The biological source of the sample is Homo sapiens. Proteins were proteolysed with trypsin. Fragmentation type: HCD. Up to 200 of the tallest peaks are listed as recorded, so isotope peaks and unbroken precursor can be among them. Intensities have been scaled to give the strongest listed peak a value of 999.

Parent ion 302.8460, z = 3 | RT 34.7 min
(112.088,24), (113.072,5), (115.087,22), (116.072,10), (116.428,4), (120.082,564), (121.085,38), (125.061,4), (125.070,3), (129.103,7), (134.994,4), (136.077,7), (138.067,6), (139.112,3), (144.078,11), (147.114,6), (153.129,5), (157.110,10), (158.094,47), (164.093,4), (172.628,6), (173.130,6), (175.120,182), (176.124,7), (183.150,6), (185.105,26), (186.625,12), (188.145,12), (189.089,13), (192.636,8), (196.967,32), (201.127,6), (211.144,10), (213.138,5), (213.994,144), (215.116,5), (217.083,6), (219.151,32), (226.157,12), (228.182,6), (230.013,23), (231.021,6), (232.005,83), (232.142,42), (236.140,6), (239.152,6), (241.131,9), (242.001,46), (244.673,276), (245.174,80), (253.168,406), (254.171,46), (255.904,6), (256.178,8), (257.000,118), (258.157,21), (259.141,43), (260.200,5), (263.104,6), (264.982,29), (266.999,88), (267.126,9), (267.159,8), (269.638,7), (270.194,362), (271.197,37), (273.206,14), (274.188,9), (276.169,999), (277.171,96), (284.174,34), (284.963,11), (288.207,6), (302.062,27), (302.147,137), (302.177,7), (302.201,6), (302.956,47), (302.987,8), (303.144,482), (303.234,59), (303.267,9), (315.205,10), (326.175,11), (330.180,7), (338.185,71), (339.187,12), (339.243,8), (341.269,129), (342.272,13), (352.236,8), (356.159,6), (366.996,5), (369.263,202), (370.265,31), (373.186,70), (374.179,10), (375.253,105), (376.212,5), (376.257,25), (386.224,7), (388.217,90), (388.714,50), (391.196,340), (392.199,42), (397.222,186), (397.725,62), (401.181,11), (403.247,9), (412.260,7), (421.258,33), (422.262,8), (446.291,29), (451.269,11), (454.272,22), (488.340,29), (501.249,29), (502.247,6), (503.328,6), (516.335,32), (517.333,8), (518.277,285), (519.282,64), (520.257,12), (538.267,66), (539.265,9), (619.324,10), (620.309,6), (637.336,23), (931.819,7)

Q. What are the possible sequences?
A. IRVFDTR - confident, 98%

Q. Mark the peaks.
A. 175.12: y1 | 276.17: y2 | 391.20: y3 | 538.27: y4 | 269.64: y4^2 | 637.34: y5 | 397.22: y6^2 | 270.19: b2 | 369.26: b3 | 516.34: b4 | 157.11: y1-H2O | 158.09: y1-NH3 | 258.16: y2-H2O | 259.14: y2-NH3 | 373.19: y3-H2O | 520.26: y4-H2O | 619.32: y5-H2O | 620.31: y5-NH3 | 388.22: y6-H2O^2 | 253.17: b2-NH3 | 352.24: b3-NH3 | 341.27: a3 | 488.34: a4 | 189.09: int. DT-CO | 217.08: int. DT | 228.18: int. RV-CO | 256.18: int. RV | 263.10: int. FD | 403.25: int. RVF | 518.28: int. RVFD | 112.09: imm R-NH3 | 120.08: imm F | 121.09: imm F 13C | 176.12: y1 13C | 254.17: b2-NH3 13C | 271.20: b2 13C | 277.17: y2 13C | 342.27: a3 13C | 370.27: b3 13C | 388.71: y6-H2O^2 13C | 392.20: y3 13C | 397.73: y6^2 13C | 519.28: int. RVFD 13C | 539.27: y4 13C

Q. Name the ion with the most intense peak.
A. Peak m/z 276.169 -> y2: the last 2 residues (TR), charge 1+.

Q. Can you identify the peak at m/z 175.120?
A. Peak at m/z 175.120, assigned y1: the last residue (R), charge 1+.